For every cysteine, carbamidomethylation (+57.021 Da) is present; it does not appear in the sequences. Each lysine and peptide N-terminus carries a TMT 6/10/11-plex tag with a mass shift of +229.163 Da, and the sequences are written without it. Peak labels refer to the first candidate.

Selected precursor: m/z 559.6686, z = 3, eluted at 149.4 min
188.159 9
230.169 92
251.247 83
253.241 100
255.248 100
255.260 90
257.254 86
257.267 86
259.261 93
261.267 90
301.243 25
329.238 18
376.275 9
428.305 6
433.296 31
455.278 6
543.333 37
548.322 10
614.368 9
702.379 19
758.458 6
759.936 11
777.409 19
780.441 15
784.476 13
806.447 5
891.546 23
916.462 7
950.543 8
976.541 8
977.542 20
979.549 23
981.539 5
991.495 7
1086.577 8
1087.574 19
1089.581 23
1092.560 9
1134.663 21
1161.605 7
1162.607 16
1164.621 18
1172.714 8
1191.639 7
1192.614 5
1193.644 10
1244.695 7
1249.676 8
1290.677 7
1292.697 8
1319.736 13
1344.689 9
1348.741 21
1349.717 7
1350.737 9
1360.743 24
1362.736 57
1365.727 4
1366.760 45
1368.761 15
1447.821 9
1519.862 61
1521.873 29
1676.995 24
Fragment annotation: tag ion 230.169; a(1) 301.243; b(1) 329.238; y(1) 376.275; b(2) 428.305; y(2) 433.296; b(3) 543.333; b(4) 614.368; y(5) 780.441; b(6) 784.476; y(7) 950.543; y(9) 1134.663; b(10) 1244.695; p 1676.995
Proposed sequence: VVDALGIPIDGK with a sodium ion in place of a proton (+21.982 Da) (unlocalised)
Est. probability: 0.40
Observed mass: 1675.984 Da

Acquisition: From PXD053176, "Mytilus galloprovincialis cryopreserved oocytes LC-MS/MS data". The sample was prepared from Mytilus galloprovincialis. Sample details: material: oocytes; multiplexed conditions: seawater control, DMSO 1.5 M, ethylene glycol 1.5 M, each cryoprotectant with flash freezing or monitored slow freezing; fraction: 5. Digested with trypsin. Spectra from LTQ Orbitrap Elite.